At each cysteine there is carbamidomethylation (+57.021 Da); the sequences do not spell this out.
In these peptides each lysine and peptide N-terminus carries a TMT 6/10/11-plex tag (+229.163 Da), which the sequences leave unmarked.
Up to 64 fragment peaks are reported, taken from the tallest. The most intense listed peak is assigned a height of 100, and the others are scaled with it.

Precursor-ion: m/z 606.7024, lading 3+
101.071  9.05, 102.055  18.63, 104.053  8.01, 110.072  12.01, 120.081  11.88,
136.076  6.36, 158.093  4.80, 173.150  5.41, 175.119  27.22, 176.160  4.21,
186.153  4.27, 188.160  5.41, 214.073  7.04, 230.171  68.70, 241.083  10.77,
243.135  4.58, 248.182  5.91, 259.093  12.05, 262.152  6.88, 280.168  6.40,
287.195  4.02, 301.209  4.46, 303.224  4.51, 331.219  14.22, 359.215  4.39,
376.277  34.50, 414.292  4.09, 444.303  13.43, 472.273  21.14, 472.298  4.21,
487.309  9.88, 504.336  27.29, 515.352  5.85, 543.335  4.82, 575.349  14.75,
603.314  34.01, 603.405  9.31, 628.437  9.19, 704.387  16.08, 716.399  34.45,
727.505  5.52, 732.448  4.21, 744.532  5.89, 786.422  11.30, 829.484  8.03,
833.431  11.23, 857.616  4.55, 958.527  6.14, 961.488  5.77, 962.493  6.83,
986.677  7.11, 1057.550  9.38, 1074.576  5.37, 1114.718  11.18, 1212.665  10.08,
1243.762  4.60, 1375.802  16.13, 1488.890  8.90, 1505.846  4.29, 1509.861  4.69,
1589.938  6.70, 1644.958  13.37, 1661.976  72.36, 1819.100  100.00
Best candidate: TIMEEQLVLKR
Estimated confidence: 99%
Modified residues: only the fixed ones
Elemental formula: C75[13C]8H146N18[15N]2O22S
Calculated monoisotopic mass: 1817.0850 Da
Precursor error: +0.2 ppm
Explained intensity: 33%
Organism: Homo sapiens
Order taken from the database: V8-K10
Annotation: {"101.071": "imm. Q", "102.055": "imm. E", "104.053": "imm. M", "158.093": "y1-NH3", "175.119": "y1", "230.171": "tag ion", "303.224": "a1", "331.219": "b1", "444.303": "b2", "515.352": "y2-NH3", "575.349": "b3", "628.437": "y3-NH3", "704.387": "b4", "727.505": "y4-NH3", "744.532": "y4", "833.431": "b5", "857.616": "y5", "961.488": "b6", "962.493": "b6 M+1", "1057.550": "b7-NH3", "1074.576": "b7", "1114.718": "y7", "1243.762": "y8"}

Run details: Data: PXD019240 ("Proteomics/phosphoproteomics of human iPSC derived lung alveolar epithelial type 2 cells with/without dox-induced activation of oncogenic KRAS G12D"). Sample species: Homo sapiens. Conditions of this sample: strain: iPSC line with NKX2-1 GFP and SFTPC tdTomato reporters; material: iPSC-derived alveolar epithelial type 2 cells; genotype: doxycycline-inducible KRAS G12D in AAVS1; extract: whole proteome; tmt mix: doxycycline vs vehicle. For digestion, trypsin was used. Run on Q Exactive HF-X. Multiply charged fragments may be listed at their singly charged m/z, since the data were charge-deconvoluted.